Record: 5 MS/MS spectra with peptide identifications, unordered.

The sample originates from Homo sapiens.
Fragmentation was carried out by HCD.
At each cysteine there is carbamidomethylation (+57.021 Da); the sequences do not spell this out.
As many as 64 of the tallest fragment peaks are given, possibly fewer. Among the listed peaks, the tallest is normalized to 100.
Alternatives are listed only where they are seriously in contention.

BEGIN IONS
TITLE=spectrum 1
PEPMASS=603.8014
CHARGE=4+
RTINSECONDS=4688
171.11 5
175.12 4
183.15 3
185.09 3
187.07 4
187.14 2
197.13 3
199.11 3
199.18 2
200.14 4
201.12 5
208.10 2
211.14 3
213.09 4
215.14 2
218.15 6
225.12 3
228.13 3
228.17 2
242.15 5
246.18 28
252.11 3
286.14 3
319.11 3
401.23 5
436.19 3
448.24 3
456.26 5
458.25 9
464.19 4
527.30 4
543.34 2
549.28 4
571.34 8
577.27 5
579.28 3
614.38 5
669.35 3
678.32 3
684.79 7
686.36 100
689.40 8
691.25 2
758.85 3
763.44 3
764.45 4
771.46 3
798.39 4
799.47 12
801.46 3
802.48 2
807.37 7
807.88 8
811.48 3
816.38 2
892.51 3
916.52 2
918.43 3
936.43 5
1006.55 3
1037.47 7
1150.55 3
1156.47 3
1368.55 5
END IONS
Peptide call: RIMGLDLPDGGHLTHGYMSDVK [confident]
Elemental formula: C104H166N30O32S2
Bond coverage: 12 of 21
Observed mass: 2411.176 Da
Ions assigned: 246.18 y2+ | 448.24 y4+ | 579.28 y5+ | 936.43 y8+ | 1037.47 y9+ | 1150.55 y10+ | 758.85 y14++ | 807.37 y15++ | 401.23 b3+ | 201.12 b3++ | 458.25 b4+ | 571.34 b5+ | 686.36 b6+ | 228.17 y2-H2O+ | 669.35 b6-NH3+ | 543.34 a5+ | 171.11 int. GL | 183.15 int. LP-CO | 185.09 int. PD-CO | 187.14 int. LT-CO | 197.13 int. LT-H2O | 211.14 int. LP | 213.09 int. PD | 215.14 int. LT | 252.11 int. GGH | 286.14 int. GLD | 464.19 int. PDGGH | 577.27 int. PDGGHL | 807.88 y15++ iso1

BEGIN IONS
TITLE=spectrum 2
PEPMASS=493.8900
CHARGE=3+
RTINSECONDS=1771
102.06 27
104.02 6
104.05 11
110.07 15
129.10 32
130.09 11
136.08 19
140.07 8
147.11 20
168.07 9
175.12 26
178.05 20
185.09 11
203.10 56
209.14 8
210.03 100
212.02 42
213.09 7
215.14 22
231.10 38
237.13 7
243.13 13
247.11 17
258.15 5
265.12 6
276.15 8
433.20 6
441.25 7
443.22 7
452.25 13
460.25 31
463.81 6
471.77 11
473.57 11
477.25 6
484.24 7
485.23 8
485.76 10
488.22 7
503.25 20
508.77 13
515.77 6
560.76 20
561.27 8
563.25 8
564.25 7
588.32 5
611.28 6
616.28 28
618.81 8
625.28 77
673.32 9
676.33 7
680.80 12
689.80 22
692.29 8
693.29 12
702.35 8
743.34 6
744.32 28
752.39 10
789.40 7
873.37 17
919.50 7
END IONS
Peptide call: TEEDSEEVREQ[+0.9840]K [confident]
Elemental formula: C58H94N16O29
Bond coverage: 8 of 11
Observed mass: 1478.648 Da
Ions assigned: 147.11 y1+ | 276.15 y2+ | 203.10 y3++ | 789.40 y6+ | 503.25 y8++ | 560.76 y9++ | 625.28 y10++ | 689.80 y11++ | 231.10 b2+ | 129.10 y1-H2O+ | 130.09 y1-NH3+ | 258.15 y2-H2O+ | 616.28 y10-H2O++ | 680.80 y11-H2O++ | 213.09 b2-H2O+ | 102.06 Imm-E

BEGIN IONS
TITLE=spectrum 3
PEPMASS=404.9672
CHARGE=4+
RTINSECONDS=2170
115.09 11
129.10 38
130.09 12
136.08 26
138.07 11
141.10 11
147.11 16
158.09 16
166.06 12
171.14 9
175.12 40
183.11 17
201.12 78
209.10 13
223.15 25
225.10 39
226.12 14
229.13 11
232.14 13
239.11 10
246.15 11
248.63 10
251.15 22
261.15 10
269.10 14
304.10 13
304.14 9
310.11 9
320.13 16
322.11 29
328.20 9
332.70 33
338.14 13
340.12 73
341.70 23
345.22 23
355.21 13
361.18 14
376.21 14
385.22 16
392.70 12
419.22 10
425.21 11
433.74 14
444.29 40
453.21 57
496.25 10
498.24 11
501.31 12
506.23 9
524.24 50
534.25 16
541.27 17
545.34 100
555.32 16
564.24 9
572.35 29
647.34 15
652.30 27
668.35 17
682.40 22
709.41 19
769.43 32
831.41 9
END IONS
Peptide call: [+42.0106]-CHLAQVPSHTVVAR [probable]
Elemental formula: C69H113N23O20S
Bond coverage: 8 of 13
Observed mass: 1615.840 Da
Ions assigned: 175.12 y1+ | 246.15 y2+ | 345.22 y3+ | 444.29 y4+ | 545.34 y5+ | 682.40 y6+ | 341.70 y6++ | 769.43 y7+ | 385.22 y7++ | 433.74 y8++ | 158.09 y1-NH3+ | 229.13 y2-NH3+ | 328.20 y3-NH3+ | 332.70 y6-H2O++ | 376.21 y7-H2O++ | 425.21 int. SHTV

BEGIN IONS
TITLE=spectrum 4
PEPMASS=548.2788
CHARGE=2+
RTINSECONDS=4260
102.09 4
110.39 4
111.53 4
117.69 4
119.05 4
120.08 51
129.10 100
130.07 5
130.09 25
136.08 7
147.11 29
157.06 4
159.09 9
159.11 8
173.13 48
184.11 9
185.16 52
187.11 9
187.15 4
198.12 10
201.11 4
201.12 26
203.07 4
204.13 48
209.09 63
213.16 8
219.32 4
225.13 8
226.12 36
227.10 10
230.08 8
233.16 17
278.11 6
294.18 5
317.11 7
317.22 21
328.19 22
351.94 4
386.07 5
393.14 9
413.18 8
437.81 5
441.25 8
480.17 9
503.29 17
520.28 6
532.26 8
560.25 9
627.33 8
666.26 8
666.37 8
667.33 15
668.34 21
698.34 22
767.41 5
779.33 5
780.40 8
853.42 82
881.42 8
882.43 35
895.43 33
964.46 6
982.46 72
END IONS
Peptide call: ISDNYWLGK [confident]
Elemental formula: C51H74N12O15
Bond coverage: 7 of 8
Observed mass: 1094.543 Da
Ions assigned: 147.11 y1+ | 204.13 y2+ | 317.22 y3+ | 503.29 y4+ | 780.40 y6+ | 895.43 y7+ | 982.46 y8+ | 201.12 b2+ | 779.33 b6+ | 129.10 y1-H2O+ | 130.09 y1-NH3+ | 187.11 y2-NH3+ | 964.46 y8-H2O+ | 173.13 a2+ | 317.11 int. SDN | 393.14 int. DNY | 480.17 int. SDNY | 136.08 Imm-Y | 159.09 Imm-W

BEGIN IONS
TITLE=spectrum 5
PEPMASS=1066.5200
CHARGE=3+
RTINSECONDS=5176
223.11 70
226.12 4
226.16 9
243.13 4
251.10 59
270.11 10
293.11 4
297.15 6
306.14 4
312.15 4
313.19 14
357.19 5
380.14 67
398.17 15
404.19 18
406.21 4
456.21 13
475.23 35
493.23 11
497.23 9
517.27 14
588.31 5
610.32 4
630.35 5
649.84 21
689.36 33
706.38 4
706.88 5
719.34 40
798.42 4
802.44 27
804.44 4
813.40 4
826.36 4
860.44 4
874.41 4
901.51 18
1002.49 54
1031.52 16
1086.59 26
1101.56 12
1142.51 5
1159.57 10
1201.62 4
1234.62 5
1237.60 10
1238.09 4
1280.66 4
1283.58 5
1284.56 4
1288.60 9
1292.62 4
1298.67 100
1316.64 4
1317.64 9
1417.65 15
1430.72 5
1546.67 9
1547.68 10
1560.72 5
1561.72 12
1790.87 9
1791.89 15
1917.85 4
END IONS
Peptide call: NEMATAASSSSLEKSYELPDGQVITIGNER [probable]
Elemental formula: C133H217N37O52S
Bond coverage: 9 of 29
Observed mass: 3196.538 Da
Ions assigned: 475.23 y4+ | 588.31 y5+ | 689.36 y6+ | 802.44 y7+ | 901.51 y8+ | 1086.59 y10+ | 1201.62 y11+ | 1298.67 y12+ | 649.84 y12++ | 706.38 y13++ | 1280.66 y12-H2O+ | 1159.57 y21-NH3++ | 1317.64 y25-NH3++ | 270.11 int. PDG | 380.14 int. SYE | 398.17 int. PDGQ | 493.23 int. SYEL | 497.23 int. PDGQV | 610.32 int. PDGQVI | 706.88 y13++ iso1